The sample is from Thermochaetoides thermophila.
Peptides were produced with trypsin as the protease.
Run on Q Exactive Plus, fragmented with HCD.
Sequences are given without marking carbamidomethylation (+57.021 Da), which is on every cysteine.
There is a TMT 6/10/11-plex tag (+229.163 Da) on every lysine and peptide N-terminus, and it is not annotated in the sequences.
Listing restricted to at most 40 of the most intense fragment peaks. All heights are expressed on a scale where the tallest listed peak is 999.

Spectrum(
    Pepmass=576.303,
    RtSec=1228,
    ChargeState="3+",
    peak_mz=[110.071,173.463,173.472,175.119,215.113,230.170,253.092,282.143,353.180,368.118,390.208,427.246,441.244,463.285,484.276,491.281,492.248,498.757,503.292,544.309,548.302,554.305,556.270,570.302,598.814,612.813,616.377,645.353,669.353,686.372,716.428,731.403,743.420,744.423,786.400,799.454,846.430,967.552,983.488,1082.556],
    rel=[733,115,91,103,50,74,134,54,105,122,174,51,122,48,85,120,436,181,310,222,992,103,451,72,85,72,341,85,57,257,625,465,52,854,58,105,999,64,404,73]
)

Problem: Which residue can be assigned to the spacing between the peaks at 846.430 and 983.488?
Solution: The step is 137.058; histidine (H) has residue mass 137.059 and matches it.

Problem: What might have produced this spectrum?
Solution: GGFGPVHDDILSAGR
How sure: 0.99

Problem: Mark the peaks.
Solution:
- y(8), 846.430
- b(4), 548.302
- b(6), 744.423
- immonium H, 110.071
- a(6), 716.428
- y(7), 731.403
- b(9)²⁺, 556.270
- y(9)²⁺, 492.248
- y(9), 983.488
- y(6), 616.377
- y(5), 503.292
- b(8)²⁺, 498.757
- y(4), 390.208
- internal-HD, 253.092
- internal-HDD, 368.118
- b(7)²⁺, 441.244
- b(3), 491.281
- y(1), 175.119
- b(5), 645.353
- cleaved tag, 230.170
- y(10), 1082.556
- b(10)²⁺, 612.813
- precursor-H2O³⁺, 570.302
- b(11)²⁺, 669.353
- y(2)-NH3, 215.113
- a(3), 463.285

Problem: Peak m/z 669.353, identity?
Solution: The m/z 669.353 peak is b(11)²⁺, meaning the first 11 residues (GGFGPVHDDIL), charge 2+.

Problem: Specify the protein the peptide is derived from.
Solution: Threonine synthase (CTHT_0002020, G0RZ80, Chaetomium thermophilum), residues 400 to 414.

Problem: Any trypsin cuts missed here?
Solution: No site was missed.